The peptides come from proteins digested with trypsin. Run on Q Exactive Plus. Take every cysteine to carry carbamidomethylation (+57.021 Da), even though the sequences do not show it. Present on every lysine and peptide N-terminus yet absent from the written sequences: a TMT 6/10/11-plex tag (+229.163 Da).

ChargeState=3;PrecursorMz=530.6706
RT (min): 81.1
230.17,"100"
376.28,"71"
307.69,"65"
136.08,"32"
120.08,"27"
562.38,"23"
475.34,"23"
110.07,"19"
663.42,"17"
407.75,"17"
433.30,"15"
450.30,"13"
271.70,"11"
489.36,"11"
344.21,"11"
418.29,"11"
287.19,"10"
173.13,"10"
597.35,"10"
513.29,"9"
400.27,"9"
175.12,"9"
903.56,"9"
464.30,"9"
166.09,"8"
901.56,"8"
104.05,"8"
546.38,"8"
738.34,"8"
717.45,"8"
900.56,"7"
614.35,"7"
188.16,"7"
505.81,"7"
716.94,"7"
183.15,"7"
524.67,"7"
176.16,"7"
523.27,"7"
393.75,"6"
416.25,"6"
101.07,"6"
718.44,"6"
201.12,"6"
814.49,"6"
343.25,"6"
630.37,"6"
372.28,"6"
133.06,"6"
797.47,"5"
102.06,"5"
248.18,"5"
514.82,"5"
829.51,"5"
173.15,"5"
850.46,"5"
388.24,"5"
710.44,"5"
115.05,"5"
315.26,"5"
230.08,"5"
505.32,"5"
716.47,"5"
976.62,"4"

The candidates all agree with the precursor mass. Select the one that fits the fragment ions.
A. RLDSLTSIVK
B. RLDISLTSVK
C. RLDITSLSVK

B - RLDISLTSVK. Matched fragment ions of the b and y series: 6 for A, 10 for B and 6 for C.

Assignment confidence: 99%
Annotated peaks:
mz,ion
230.17,tag ion
307.69,b3^2+
376.28,y1
407.75,b5^2+
464.30,b6^2+
475.34,y2
505.81,b7-H2O^2+
514.82,b7^2+
524.67,prec-H2O^3+
562.38,y3
597.35,b3-NH3
663.42,y4
710.44,b4-NH3
797.47,b5-NH3
814.49,b5
976.62,y7